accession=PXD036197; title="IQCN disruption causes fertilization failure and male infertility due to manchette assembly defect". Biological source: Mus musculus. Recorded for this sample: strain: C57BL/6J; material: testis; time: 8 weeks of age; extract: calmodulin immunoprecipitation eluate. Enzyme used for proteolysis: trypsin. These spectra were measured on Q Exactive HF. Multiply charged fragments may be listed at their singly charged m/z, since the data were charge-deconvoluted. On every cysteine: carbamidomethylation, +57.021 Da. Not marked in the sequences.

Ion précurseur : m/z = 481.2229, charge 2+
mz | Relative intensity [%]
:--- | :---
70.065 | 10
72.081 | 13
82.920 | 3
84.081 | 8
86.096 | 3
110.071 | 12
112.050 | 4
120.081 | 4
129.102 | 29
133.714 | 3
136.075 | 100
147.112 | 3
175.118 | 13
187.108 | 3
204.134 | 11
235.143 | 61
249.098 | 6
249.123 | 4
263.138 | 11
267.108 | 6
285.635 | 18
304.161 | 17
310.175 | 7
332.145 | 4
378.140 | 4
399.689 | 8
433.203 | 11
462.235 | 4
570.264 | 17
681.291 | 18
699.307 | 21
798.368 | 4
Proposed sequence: YVEHEER - very high
PTMs: none; Chemical formula: C41H60N12O15; Monoisotopic mass: 960.4301 Da; Precursor mass error: +1.2 ppm; Bonds covered: 6 of 6; Taxon: Mus musculus; Order not fixed by the main ion series: none
Peak annotations: y1 175.12, y2 304.16, y3 433.20, y4 570.26, y4^2 285.64, y5 699.31, y6 798.37, y6^2 399.69, b2 263.14, y5-H2O 681.29, a2 235.14, internal EH-H2O 249.10, internal EH 267.11, imm. V 72.08, imm. H 110.07, imm. Y 136.08